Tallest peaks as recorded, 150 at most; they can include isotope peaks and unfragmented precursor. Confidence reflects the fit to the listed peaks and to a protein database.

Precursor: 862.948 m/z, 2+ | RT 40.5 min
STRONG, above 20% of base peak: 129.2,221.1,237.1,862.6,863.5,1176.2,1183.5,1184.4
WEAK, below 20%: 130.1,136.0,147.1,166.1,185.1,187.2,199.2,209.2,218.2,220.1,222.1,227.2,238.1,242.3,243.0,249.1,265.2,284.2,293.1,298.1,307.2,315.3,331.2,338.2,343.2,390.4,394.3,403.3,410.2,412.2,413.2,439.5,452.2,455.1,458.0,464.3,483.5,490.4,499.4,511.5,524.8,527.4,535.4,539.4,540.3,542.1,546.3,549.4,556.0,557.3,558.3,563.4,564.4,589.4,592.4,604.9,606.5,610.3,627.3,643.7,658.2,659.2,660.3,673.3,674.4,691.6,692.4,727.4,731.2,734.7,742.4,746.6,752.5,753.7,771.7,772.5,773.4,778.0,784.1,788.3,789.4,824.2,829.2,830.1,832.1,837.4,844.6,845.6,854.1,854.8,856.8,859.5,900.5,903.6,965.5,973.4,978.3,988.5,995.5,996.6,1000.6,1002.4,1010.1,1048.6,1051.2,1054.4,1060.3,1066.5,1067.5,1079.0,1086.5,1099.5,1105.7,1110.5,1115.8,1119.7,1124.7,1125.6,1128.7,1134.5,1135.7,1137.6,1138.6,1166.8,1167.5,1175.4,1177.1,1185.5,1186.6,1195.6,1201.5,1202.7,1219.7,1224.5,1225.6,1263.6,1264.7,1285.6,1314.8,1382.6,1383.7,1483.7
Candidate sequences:
1. KLTPGEVYNLATCSTK [99%]
Modified residues: none
Calculated mass: 1723.8815 Da
Share of listed intensity explained: 15%
Protein: Neuronal pentraxin-1 (NPTX1, Q15818)
Location: 385-400
Protein's organism: Homo sapiens
Peak assignments: 129.2 y1-H2O | 136.0 immonium Y | 147.1 y1 | 242.3 b2 | 315.3 a3 | 343.2 b3 | 412.2 a4 | 539.4 y5 | 610.3 y6 | 742.4 y14 2+ | 837.4 y8 | 854.1 prec-H2O 2+ | 1000.6 y9 | 1002.4 b9 | 1099.5 y10 | 1285.6 y12 | 1382.6 y13 | 1383.7 y13 isotope | 1483.7 y14

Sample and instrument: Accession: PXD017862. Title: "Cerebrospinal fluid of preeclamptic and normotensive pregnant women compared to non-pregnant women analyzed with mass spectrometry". This one is from Homo sapiens. Proteins were proteolysed with trypsin. Instrument: Orbitrap Fusion Lumos, HCD. Low-resolution MS/MS; allow 0.5 m/z on fragment masses.